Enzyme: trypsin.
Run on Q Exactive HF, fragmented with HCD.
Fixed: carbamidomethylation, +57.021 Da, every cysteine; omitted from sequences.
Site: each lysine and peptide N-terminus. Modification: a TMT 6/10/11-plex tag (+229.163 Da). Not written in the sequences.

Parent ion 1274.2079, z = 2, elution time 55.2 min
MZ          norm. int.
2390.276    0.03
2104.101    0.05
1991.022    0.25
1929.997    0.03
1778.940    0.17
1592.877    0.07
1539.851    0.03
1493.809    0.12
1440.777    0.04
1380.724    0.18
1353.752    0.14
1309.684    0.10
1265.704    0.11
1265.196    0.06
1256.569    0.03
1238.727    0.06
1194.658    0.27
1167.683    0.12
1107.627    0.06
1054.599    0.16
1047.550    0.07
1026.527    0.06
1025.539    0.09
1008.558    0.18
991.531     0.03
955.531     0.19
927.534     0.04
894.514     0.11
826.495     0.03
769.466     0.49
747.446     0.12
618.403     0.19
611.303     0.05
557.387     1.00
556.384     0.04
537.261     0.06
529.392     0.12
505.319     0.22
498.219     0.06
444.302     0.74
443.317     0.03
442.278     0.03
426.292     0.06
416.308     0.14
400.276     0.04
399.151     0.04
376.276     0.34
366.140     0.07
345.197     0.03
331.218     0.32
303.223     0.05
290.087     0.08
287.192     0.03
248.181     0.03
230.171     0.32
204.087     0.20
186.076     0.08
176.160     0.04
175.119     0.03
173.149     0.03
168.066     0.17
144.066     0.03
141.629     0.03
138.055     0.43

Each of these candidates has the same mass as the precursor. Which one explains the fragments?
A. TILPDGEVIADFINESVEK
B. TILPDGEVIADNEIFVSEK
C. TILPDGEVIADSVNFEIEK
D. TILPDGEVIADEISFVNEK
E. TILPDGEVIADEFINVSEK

Answer C: TILPDGEVIADSVNFEIEK. b and y ions matched to peaks: 20 for A, 20 for B, 28 for C, 20 for D and 20 for E.

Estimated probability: 99%
Ions assigned: intact tag (230.17); a(1)+ (303.22); b(1)+ (331.22); y(1)+ (376.28); int(PDGE) (399.15); a(2)+ (416.31); b(2)-H2O+ (426.29); b(2)+ (444.30); int(PDGEV) (498.22); y(2)+ (505.32); a(3)+ (529.39); b(3)+ (557.39); int(PDGEVI) (611.30); y(3)+ (618.40); y(4)+ (747.45); b(5)+ (769.47); b(6)+ (826.50); y(5)+ (894.51); a(7)+ (927.53); b(7)+ (955.53); y(6)-NH3+ (991.53); y(6)+ (1008.56); b(8)+ (1054.60); y(7)+ (1107.63); b(9)+ (1167.68); y(8)+ (1194.66); b(10)+ (1238.73); p-H2O++ (1265.20); p-H2O++ M+1 (1265.70); y(9)+ (1309.68); b(11)+ (1353.75); y(10)+ (1380.72); b(12)+ (1440.78); y(11)+ (1493.81); b(13)+ (1539.85); y(12)+ (1592.88); y(14)+ (1778.94); b(16)+ (1930.00); y(16)+ (1991.02); y(17)+ (2104.10)